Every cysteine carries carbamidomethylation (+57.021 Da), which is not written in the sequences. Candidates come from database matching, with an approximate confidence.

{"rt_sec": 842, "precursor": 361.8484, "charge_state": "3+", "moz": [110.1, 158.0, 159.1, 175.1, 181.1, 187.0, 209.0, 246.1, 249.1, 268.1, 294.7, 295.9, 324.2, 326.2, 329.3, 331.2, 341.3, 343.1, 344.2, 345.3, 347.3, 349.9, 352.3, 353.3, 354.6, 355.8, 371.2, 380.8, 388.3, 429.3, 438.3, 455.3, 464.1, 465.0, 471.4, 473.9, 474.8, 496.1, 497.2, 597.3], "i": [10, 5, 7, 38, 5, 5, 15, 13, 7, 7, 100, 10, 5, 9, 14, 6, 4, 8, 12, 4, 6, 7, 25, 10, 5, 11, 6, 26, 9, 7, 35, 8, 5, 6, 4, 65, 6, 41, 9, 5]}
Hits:
#1 HADGDTVGRR [0.99]
Monoisotopic mass: 1082.5217 Da
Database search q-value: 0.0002
From protein: Lipoprotein signal peptidase (lspA, P9WK99)
Observed mass: 1082.523 Da
Residues the ladder does not order: none
Assignments: 110.1 = imm. H | 158.0 = y1-NH3 | 175.1 = y1 | 181.1 = a2 | 209.0 = b2 | 294.7 = y5 2+ | 324.2 = b3 | 331.2 = y2 | 343.1 = y6-H2O 2+ | 352.3 = y6 2+ | 355.8 = prec-H2O 3+ | 371.2 = y3-NH3 | 380.8 = y7 2+ | 388.3 = y3 | 438.3 = y8 2+ | 455.3 = b9 2+ | 473.9 = y9 2+ | 496.1 = b5 | 497.2 = b5 13C | 597.3 = b6

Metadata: The sample was taken from Mycobacterium tuberculosis variant bovis BCG. Conditions of this sample: strain: BCG; material: membrane vesicles; extract: SDS-PAGE in-gel tryptic digest. The enzyme used for digestion was trypsin. Instrument | LTQ Orbitrap Velos Pro. Expect fragment mass errors of up to 0.5 m/z.